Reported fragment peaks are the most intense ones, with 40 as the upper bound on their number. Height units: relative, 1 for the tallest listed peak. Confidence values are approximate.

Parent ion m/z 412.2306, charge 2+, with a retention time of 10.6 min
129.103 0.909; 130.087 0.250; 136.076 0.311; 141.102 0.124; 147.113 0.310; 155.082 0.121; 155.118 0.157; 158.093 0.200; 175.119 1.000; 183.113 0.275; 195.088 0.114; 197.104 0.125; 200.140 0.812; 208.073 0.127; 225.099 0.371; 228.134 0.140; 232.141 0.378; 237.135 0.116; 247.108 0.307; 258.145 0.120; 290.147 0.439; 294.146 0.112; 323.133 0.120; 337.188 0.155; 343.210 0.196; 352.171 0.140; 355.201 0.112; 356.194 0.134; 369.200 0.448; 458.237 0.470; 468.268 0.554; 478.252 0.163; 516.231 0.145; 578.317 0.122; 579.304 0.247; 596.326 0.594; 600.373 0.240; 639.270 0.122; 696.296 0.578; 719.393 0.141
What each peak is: 158.093 is y_1-NH3, 175.119 is y_1, 195.088 is internal HG, 200.140 is a_2, 228.134 is b_2, 232.141 is y_2, 237.135 is internal VH, 352.171 is y_3-NH3, 356.194 is b_3, 369.200 is y_3, 468.268 is y_4, 579.304 is y_5-NH3, 596.326 is y_5
Possible sequences:
1. NLQVHGR (99%)
Mods: none
Molecular formula: C34H58N14O10
Calculated monoisotopic mass: 822.4460 Da
Bonds covered: 5 of 6
Protein: Selenocysteine-specific elongation factor (selB, Q46455)
Protein positions: 225-231
Organism: Moorella thermoacetica
Residues the ladder does not order: N1-L2

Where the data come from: Organism(s): Moorella thermoacetica ATCC 39073. Experimental condition: strain: ATCC 39073. Digestion of the proteins employed trypsin. Fragmentation by HCD; spectra measured on Orbitrap Fusion Lumos.